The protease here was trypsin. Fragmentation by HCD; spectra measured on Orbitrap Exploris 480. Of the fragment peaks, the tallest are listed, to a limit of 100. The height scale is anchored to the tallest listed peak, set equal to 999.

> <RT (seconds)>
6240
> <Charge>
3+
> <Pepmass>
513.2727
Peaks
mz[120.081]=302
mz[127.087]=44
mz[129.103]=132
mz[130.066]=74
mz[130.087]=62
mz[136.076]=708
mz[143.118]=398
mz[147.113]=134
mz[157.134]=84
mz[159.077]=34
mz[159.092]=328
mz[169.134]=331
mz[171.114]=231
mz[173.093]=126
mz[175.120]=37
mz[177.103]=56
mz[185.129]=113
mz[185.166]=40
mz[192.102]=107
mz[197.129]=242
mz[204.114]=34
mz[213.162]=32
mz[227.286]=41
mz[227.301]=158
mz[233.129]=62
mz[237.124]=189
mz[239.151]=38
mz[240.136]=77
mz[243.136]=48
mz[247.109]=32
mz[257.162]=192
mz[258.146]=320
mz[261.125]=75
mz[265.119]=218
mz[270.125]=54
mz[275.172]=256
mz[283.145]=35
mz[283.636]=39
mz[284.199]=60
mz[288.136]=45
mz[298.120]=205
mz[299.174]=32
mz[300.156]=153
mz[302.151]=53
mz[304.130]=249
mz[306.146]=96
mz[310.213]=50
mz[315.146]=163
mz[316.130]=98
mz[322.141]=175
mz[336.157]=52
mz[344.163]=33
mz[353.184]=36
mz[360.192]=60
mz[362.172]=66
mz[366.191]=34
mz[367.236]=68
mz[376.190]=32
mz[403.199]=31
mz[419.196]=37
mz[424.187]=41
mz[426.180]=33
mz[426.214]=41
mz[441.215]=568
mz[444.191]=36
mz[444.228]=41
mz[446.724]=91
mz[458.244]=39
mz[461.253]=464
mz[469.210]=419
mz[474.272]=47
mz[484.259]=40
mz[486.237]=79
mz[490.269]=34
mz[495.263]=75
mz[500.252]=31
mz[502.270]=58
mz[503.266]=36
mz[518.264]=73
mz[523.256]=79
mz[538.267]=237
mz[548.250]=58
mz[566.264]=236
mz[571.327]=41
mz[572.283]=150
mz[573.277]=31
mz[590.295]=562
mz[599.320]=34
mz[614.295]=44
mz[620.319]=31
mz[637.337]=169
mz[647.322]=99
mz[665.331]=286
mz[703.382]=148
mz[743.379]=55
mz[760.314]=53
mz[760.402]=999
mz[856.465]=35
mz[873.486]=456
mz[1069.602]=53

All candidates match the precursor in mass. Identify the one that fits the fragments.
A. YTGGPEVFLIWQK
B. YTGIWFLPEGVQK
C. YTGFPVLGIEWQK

Pick C, YTGFPVLGIEWQK.

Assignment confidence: almost certain, 99%
Annotated peaks: imm. F (120.081), y1-H2O (129.103), y1-NH3 (130.087), imm. Y (136.076), internal LG-CO (143.118), y1 (147.113), internal TG (159.077), imm. W (159.092), internal PV-CO (169.134), internal LG (171.114), internal VL-CO (185.166), internal PV (197.129), internal VL (213.162), a2 (237.124), internal IE (243.136), b2-H2O (247.109), y2-H2O (257.162), y2-NH3 (258.146), b2 (265.119), y2 (275.172), internal LGI (284.199), internal EW-CO (288.136), internal EW-H2O (298.120), internal GIE (300.156), internal GFP (302.151), b3-H2O (304.130), internal TGF (306.146), internal PVL (310.213), internal WQ (315.146), internal EW (316.130), b3 (322.141), internal PVLG (367.236), internal TGFP (403.199), internal EWQ-H2O (426.180), a4 (441.215), internal EWQ (444.191), y3-NH3 (444.228), y3 (461.253), b4 (469.210), internal GIEW (486.237), a5 (538.267), b5-H2O (548.250), b5 (566.264), y4-H2O (572.283), y4 (590.295), a6 (637.337), b6-H2O (647.322), b6 (665.331), y5 (703.382), y6-NH3 (743.379), y6 (760.402), y7-NH3 (856.465), y7 (873.486), y9 (1069.602)